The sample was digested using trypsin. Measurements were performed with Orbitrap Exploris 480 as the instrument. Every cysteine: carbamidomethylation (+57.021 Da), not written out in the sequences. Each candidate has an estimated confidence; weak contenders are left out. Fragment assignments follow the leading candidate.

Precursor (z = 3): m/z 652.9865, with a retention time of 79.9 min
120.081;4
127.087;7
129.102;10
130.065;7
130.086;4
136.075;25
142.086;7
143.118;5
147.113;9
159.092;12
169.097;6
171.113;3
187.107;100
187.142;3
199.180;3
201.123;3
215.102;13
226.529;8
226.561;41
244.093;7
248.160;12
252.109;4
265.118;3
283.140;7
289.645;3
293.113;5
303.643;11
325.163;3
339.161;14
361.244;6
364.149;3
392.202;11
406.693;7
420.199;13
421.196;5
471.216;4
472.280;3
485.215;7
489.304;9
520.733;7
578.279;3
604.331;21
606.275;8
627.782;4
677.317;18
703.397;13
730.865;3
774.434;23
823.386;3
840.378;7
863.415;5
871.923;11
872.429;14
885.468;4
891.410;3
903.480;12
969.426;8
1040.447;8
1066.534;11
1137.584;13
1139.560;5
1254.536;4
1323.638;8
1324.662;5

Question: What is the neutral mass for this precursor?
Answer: 1955.938 Da = 3 × (m/z − 1.00728).

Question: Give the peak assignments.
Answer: 147.113 is y1+, 248.160 is y2+, 361.244 is y3+, 489.304 is y4+, 604.331 is y5+, 703.397 is y6+, 774.434 is y7+, 903.480 is y8+, 1066.534 is y9+, 1137.584 is y10+, 1323.638 is y11+, 730.865 is y12++, 823.386 is y14++, 871.923 is y15++, 215.102 is b2+, 891.410 is b8+, 1254.536 is b11+, 627.782 is b11++, 677.317 is b12++, 129.102 is y1-H2O+, 130.086 is y1-NH3+, 472.280 is y4-NH3+, 885.468 is y8-H2O+, 863.415 is y15-NH3++, 187.107 is a2+, 143.118 is int(AV-CO), 169.097 is int(PA), 171.113 is int(AV), 244.093 is int(DQ), 252.109 is int(NH), 265.118 is int(YE-CO), 283.140 is int(PAN), 293.113 is int(YE), 364.149 is int(AYE), 420.199 is int(PANH), 606.275 is int(PANHW), 136.075 is immonium Y, 159.092 is immonium W, 872.429 is y15++ iso1

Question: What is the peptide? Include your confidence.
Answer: DVPANHWAYEAVDQLTK (0.99)

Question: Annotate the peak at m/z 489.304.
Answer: m/z 489.304, ion y4+, the last 4 residues (QLTK), charge 1+.